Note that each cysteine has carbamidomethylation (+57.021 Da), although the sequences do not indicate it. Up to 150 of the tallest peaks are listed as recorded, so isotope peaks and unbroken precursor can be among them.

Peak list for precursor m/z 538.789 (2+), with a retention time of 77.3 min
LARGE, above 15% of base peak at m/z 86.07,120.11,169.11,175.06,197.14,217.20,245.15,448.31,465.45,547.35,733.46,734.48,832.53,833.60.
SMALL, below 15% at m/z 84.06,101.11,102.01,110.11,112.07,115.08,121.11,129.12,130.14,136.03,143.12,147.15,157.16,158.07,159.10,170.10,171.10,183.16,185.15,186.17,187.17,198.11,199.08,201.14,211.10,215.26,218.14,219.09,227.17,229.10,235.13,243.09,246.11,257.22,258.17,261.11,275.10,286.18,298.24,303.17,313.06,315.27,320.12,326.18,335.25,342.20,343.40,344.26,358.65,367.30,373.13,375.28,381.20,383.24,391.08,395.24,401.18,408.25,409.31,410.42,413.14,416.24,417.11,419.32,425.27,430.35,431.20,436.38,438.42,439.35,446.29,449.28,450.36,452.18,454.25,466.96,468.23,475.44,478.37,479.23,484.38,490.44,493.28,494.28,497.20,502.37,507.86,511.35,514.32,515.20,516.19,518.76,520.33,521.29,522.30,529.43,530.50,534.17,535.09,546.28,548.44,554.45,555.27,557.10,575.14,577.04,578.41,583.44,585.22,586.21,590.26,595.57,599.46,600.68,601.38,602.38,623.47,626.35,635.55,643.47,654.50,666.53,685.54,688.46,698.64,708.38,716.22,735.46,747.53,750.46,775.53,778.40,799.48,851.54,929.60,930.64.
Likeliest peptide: FPVWVLCR, 0.99
PTMs: only the fixed ones
Molecular formula: C52H77N13O10S
Theoretical neutral mass: 1075.5637 Da
Share of listed intensity explained: 39%
Bonds covered: 7 of 7
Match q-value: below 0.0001
Source protein: non-specific serine/threonine protein kinase (TGME49_289050, S8EWT9)
Protein's organism: Toxoplasma gondii
Measured neutral mass: 1075.563 Da
Order not fixed by the main ion series: none
Labelled peaks:
immonium L/I	86.07
y1-18	157.16
immonium W	159.10
y1	175.06
a2	217.20
b2-18	227.17
b2	245.15
y2	335.25
b3	344.26
y3	448.31
y3 isotope	449.28
y7(2+)	465.45
y4	547.35
y4 isotope	548.44
y5	733.46
y5 isotope	734.48
y6	832.53
y6 isotope	833.60
y7	929.60
y7 isotope	930.64

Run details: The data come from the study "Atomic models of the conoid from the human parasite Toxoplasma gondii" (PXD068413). The sample was prepared from Toxoplasma gondii. Protease for the digest: trypsin. Instrument = Orbitrap Eclipse. Expect fragment mass errors of up to 0.5 m/z.